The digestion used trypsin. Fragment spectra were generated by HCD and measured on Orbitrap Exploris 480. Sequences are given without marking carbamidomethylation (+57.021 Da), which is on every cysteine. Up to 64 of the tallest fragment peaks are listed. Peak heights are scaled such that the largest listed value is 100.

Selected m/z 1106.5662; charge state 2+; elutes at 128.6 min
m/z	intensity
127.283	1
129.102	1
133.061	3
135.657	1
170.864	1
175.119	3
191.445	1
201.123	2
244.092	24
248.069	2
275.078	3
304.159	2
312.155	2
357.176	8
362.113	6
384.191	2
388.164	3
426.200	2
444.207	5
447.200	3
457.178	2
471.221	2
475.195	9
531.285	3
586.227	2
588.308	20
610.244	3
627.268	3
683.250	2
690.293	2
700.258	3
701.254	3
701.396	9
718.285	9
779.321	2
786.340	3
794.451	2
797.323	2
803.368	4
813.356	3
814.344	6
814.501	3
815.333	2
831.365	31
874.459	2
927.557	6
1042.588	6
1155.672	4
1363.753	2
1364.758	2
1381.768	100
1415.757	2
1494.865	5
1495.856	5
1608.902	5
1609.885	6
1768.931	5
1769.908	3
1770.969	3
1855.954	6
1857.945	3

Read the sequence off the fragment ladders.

The precursor ion at m/z 1106.5662 carries charge 2+, so its neutral mass is 2211.118 Da.

y ladder (C-terminus first), start = water + proton (19.018):
y1 175.119: +156.101 = R
y2 304.159: +129.040 = E
y? 531.285: +227.126 = a gap (could be A + R, or L/I + N, or Q + V, in either order)
y? 588.308: +57.023 = G
y? 701.396: +113.088 = L/I
y? 927.557: +226.161 = tentatively L/I + L/I
y? 1042.588: +115.031 = D
y? 1155.672: +113.084 = L/I
y? 1381.768: +226.096 = a gap (could be E + P, in either order)
y? 1494.865: +113.097 = L/I
y? 1608.902: +114.037 = N
y? 1768.931: +160.029 = C(+57.02)
y? 1855.954: +87.023 = S
Interval from the last y ion to the full peptide (MH+): 356.17 = a gap that this step does not resolve

b ions in order from the N-terminus, measured from a proton (1.007):
b2 244.092: +243.085 = a gap (could be D + Q, or E + N, or G + W, in either order)
b3 357.176: +113.084 = L/I
b4 444.207: +87.031 = S
b6 718.285: +274.078 = a gap (could be C(+57.02) + N, in either order)
b7 831.365: +113.080 = L/I

The steps fix [gap 243.085]LSCNL[gap 226.096]LD[gap 226.161]LG[gap 227.126]ER, where a mass stands for residues that they leave open. Leu and Ile weigh the same, so both are written L.

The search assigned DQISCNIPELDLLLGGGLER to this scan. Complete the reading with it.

The gap of 243.085 is DQ, calculated 243.086.
The gap of 226.096 is PE, calculated 226.095.
The gap of 226.161 is LL, calculated 226.168.
The gap of 227.126 is GGL, calculated 227.127.
The whole peptide comes to 2211.121 Da, against 2211.118 measured.

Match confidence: 99%
Ions assigned:
* 175.119 = y1
* 201.123 = internal-IS
* 244.092 = b2
* 248.069 = internal-SC
* 275.078 = internal-CN
* 304.159 = y2
* 357.176 = b3
* 362.113 = internal-SCN
* 388.164 = internal-CNI
* 426.200 = b4-H2O
* 444.207 = b4
* 475.195 = internal-ISCN
* 531.285 = y5
* 586.227 = b5-H2O
* 588.308 = y6
* 701.254 = b6-NH3
* 701.396 = y7
* 718.285 = b6
* 803.368 = a7
* 813.356 = b7-H2O
* 814.344 = b7-NH3
* 831.365 = b7
* 927.557 = y9
* 1042.588 = y10
* 1155.672 = y11
* 1363.753 = y13-H2O
* 1364.758 = y13-NH3
* 1381.768 = y13
* 1494.865 = y14
* 1495.856 = y14 iso1
* 1608.902 = y15
* 1768.931 = y16
* 1855.954 = y17